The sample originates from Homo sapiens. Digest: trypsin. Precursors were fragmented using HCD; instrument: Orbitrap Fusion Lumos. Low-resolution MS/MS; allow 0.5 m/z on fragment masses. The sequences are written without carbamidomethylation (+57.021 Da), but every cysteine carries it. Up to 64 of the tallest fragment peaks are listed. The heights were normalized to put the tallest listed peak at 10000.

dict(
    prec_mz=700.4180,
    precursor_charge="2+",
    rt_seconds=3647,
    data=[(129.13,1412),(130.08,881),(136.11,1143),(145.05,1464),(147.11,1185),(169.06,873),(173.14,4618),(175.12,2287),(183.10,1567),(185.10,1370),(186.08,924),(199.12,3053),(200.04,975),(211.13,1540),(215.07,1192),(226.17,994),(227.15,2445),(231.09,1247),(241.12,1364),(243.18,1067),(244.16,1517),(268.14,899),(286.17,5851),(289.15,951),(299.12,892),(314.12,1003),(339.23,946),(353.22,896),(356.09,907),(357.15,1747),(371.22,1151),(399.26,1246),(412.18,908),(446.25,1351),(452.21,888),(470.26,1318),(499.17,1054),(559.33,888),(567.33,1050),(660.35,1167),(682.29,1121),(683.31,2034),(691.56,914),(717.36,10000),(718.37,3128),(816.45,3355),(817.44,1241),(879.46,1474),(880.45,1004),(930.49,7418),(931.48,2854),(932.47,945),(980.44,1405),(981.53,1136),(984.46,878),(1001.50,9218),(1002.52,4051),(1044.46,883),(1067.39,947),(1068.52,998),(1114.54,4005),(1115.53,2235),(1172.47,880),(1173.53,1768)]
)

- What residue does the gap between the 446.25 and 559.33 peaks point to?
  The interval measures 113.08 and matches leucine or isoleucine (L/I), residue mass 113.08.

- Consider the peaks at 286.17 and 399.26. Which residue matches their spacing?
  Observed difference: 113.09. Matching residue: leucine or isoleucine (L/I). Residue mass: 113.08.

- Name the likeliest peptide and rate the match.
  TALLANVGTISAIR (secure)

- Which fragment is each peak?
  a2 = 145.05, b2 = 173.14, y1 = 175.12, b3-H2O = 268.14, b3 = 286.17, a4 = 371.22, b4 = 399.26, y4 = 446.25, b5-H2O = 452.21, b5 = 470.26, y5 = 559.33, b6-NH3 = 567.33, y6 = 660.35, b7 = 683.31, prec-H2O++ = 691.56, y7 = 717.36, y7 isotope = 718.37, y8 = 816.45, y8 isotope = 817.44, y9 = 930.49, y9 isotope = 931.48, y10-NH3 = 984.46, y10 = 1001.50, y10 isotope = 1002.52, y11 = 1114.54, y11 isotope = 1115.53

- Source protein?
  PGC-1 and ERR-induced regulator in muscle protein 1 (PERM1, Q5SV97), residues 758 to 771.

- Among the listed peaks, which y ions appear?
  y1, y4, y5, y6, y7, y8, y9, y10 and y11.

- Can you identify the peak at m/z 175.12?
  The signal at m/z 175.12 corresponds to y1, namely the last residue (R), charge 1+.

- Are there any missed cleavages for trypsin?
  No missed sites.